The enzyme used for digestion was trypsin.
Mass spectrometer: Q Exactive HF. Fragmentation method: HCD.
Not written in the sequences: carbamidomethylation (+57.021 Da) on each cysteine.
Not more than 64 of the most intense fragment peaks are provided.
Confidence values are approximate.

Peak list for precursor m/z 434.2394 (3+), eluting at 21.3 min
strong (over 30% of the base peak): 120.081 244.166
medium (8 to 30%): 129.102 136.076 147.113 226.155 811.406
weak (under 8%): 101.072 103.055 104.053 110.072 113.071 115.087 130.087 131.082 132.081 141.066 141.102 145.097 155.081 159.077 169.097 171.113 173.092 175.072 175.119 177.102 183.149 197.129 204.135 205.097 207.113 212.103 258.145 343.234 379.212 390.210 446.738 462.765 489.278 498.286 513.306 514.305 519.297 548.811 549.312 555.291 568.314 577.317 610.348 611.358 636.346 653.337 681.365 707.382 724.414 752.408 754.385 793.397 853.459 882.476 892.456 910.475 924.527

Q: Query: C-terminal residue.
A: K, that is, lysine.

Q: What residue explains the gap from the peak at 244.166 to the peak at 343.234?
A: The gap comes to 99.068. The residue that fits is valine (V), residue mass 99.068.

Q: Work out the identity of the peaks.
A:
* 147.11 = y1 +K
* 244.17 = y2 +P
* 343.23 = y3 +V
* 924.53 = y8
* 462.77 = y8²⁺
* 498.29 = y9²⁺ +A
* 548.81 = y10²⁺ +T
* 577.32 = y11²⁺ +G
* 205.10 = b2 +FG
* 129.10 = y1-H2O
* 130.09 = y1-NH3
* 226.16 = y2-H2O
* 489.28 = y9-H2O²⁺
* 568.31 = y11-H2O²⁺
* 177.10 = a2
* 131.08 = GT-CO internal
* 141.07 = GT-H2O internal
* 145.10 = TA-CO internal
* 155.08 = TA-H2O internal
* 159.08 = GT internal
* 173.09 = TA internal
* 197.13 = VP internal
* 101.07 = immonium Q
* 120.08 = immonium F
* 549.31 = y10²⁺+i

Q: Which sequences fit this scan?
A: FGTAAQRPEVPK
Probability: 99%

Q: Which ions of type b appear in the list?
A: b2.

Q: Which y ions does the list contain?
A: y1, y2, y3, y8, y9, y10 and y11.

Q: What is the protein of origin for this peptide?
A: Uncharacterized protein (CHLRE_12g538050v5, A0A2K3D5A7), residues 101 to 112.

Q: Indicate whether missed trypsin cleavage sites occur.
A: No missed sites.